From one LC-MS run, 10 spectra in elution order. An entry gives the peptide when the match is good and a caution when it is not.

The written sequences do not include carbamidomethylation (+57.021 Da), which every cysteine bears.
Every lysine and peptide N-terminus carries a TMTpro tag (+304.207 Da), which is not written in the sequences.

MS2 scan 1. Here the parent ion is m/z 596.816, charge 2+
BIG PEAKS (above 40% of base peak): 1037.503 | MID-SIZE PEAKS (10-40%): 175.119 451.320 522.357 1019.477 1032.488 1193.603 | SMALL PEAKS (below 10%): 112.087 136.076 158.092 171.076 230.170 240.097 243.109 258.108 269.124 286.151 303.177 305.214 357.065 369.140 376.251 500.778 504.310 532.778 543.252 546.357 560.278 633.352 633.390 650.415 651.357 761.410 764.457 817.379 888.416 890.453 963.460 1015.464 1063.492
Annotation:
y1	175.119
y2	303.177
y4	560.278
y6	817.379
b1	376.251
b2	504.310
b3	633.352
b4	761.410
b5	890.453
y1-NH3	158.092
y2-NH3	286.151
y4-NH3	543.252
imm R-NH3	112.087
tag ion	305.214
Candidate sequences:
  AQEQQ[Deamidated]QR (0.99)

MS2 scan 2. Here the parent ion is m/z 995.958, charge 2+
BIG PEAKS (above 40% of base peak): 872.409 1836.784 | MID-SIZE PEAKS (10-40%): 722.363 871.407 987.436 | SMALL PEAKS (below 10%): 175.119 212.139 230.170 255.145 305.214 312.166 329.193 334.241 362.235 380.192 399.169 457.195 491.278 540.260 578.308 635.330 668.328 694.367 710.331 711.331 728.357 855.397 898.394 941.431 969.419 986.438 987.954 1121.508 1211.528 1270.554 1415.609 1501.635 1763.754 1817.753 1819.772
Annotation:
y1	175.119
y3	329.193
y9	871.407
y10	986.438
b1	362.235
b2	491.278
b3	578.308
b4	635.330
b5	722.363
y2-NH3	255.145
y3-NH3	312.166
y7-NH3	710.331
a1	334.241
a5	694.367
precursor-NH3 2+	987.436
PGPM[Oxidation] internal	399.169
tag ion	305.214
Candidate sequences:
  GESGSPGEN[Deamidated]GSPGPM[Oxidation]GPR (0.75)
  something unlisted (0.25)

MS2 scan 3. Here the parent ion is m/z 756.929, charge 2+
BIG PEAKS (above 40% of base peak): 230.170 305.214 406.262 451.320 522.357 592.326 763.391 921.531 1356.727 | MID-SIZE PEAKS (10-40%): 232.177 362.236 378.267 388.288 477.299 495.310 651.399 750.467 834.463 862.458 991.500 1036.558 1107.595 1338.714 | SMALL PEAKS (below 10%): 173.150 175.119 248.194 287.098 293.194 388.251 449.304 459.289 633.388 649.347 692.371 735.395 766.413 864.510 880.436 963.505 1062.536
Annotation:
y1	451.320
y2	522.357
y3	651.399
y4	750.467
y5	864.510
y6	921.531
y7	1036.558
y8	1107.595
b1	406.262
b2	477.299
b3	592.326
b4	649.347
b5	763.391
b6	862.458
b7	991.500
b8	1062.536
y3-H2O	633.388
b2-H2O	459.289
a1	378.267
a2	449.304
a5	735.395
a6	834.463
a7	963.505
N[Deamidated]GN internal	287.098
tag ion	305.214
Candidate sequences:
  TAN[Deamidated]GNVEAK (0.99)

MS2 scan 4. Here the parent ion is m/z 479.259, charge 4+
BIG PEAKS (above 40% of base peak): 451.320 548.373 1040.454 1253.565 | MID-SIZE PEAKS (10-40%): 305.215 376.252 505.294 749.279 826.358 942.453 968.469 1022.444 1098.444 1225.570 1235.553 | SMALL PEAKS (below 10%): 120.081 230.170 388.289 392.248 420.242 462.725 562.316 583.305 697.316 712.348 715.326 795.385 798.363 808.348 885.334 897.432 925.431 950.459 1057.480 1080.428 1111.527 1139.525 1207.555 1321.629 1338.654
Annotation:
y1	451.320
y2	548.373
b1	376.252
b2	505.294
b3	562.316
b5	826.358
b6	925.431
b7	1040.454
b8	1139.525
b9	1253.565
b5-H2O	808.348
b7-H2O	1022.444
b9-H2O	1235.553
a5	798.363
a6	897.432
a8	1111.527
a9	1225.570
tag ion	305.215
Candidate sequences:
  AEGPEVDVNLPK, carrying a calcium ion in place of two protons (+37.947 Da) at an undetermined site (0.90)

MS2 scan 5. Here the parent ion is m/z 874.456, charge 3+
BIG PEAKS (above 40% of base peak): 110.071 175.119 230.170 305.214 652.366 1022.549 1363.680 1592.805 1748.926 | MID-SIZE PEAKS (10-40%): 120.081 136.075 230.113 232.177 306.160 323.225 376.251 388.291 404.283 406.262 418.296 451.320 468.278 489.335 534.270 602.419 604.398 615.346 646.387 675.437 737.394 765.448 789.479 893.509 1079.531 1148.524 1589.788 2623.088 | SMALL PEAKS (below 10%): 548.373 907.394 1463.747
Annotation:
y1	175.119
y6	646.387
y11	1079.531
y14	1363.680
b1	418.296
b2	489.335
b3	652.366
b4	765.448
b5	893.509
b6	1022.549
imm H	110.071
tag ion	305.214
Candidate sequences:
  LAM[Dioxidation]LQEHVGNLGSSSDLASTVR (0.40)
  something unlisted (0.60)

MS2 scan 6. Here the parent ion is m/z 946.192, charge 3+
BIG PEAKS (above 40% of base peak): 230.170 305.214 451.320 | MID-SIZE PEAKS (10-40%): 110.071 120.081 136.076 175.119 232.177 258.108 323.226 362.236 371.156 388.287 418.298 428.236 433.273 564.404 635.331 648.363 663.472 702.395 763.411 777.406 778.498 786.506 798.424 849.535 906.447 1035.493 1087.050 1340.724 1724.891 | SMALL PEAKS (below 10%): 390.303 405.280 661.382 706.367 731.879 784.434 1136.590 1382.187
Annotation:
y1	451.320
y2	564.404
y3	663.472
y4	778.498
y5	849.535
b1	362.236
b2	433.273
b4	648.363
b5	777.406
b6	906.447
b7	1035.493
b10 2+	798.424
b11	1724.891
b15 2+	1087.050
b16 2+	1136.590
a2	405.280
QE internal	258.108
imm Y	136.076
tag ion	305.214
Candidate sequences:
  GASQEEEKGAEYVADVLK at M+1 (0.99)

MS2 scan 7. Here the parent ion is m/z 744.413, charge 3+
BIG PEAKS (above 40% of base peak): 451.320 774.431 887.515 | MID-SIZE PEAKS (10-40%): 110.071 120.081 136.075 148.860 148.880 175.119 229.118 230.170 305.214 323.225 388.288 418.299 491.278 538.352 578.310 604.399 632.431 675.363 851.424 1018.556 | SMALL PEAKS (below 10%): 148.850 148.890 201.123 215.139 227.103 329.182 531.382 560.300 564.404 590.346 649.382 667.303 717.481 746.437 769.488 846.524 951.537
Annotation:
y1	451.320
y2	538.352
y6	951.537
b2	491.278
b3	578.310
b4	675.363
b5	774.431
b6	887.515
b7	1018.556
y3-NH3	649.382
b3-H2O	560.300
a5	746.437
LD-CO internal	201.123
LD internal	229.118
imm Y	136.075
tag ion	305.214
Candidate sequences:
  ADSPVLMVYGLDQSK (0.99)

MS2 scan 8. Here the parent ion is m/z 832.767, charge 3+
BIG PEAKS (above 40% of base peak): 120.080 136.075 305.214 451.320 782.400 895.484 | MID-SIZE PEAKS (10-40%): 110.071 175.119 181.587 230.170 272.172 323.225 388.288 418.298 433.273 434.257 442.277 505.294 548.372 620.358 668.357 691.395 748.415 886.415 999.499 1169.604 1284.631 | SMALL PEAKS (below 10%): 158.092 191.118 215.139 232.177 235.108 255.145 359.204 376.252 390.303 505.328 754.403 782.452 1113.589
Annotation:
y1	175.119
y2	272.172
y3	359.204
y7	886.415
y8	999.499
y10	1169.604
y11	1284.631
b1	434.257
b2	505.294
b3	668.357
b4	782.400
b5	895.484
b7	1113.589
y1-NH3	158.092
y2-NH3	255.145
a4	754.403
AY internal	235.108
imm H	110.071
imm F	120.080
imm Y	136.075
tag ion	305.214
Candidate sequences:
  EAYNLFAVN[Deamidated]GILFNHESPR (0.90)

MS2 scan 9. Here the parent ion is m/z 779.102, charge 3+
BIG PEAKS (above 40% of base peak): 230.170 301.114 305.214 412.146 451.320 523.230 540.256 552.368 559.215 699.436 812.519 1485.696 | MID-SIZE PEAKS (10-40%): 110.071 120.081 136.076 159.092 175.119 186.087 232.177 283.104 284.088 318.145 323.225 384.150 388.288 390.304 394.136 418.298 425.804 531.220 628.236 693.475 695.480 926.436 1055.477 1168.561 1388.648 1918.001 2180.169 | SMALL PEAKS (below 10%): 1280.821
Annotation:
y1	175.119
y3	540.256
y7	926.436
y8	1055.477
y9	1168.561
y11	1388.648
y12	1485.696
y13	1918.001
b1	418.298
b2 2+	425.804
b6	1280.821
y3-NH3	523.230
a1	390.304
PGY internal	318.145
imm F	120.081
imm Y	136.076
imm W	159.092
tag ion	305.214
Candidate sequences:
  LKPGYLEATVDW[Dioxidation]FR (0.90)

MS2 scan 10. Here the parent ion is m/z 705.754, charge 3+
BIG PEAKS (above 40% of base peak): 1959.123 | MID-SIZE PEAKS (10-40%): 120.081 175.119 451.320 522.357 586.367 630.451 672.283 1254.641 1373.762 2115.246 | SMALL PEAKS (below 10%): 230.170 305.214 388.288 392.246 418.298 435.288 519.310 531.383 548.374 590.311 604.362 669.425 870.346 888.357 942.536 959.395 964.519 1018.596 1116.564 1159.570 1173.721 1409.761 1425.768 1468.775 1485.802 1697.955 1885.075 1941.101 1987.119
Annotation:
y1	175.119
y5	586.367
y8	942.536
y13	1485.802
y15	1697.955
b1	418.298
b2	531.383
b3	630.451
b8	1173.721
y10-NH3	1159.570
y13-NH3	1468.775
precursor	2115.246
tag ion	305.214
Candidate sequences:
  LLVPLVPDLQDVAQLR with a sodium ion in place of a proton (+21.982 Da); the site is not settled (0.40)
  something unlisted (0.60)

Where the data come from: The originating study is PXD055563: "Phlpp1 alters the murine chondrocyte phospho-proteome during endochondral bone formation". Organism: Mus musculus. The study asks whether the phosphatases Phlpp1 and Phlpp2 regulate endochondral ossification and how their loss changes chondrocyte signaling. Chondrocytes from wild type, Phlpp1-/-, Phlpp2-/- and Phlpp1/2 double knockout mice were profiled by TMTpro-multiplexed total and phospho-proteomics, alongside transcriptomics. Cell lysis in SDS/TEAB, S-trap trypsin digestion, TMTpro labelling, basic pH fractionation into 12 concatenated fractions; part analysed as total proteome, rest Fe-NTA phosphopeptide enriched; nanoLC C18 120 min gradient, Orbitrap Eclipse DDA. Sample details: material: chondrocytes; extract: total protein (unenriched); fraction: 08. Proteolytic enzyme: trypsin.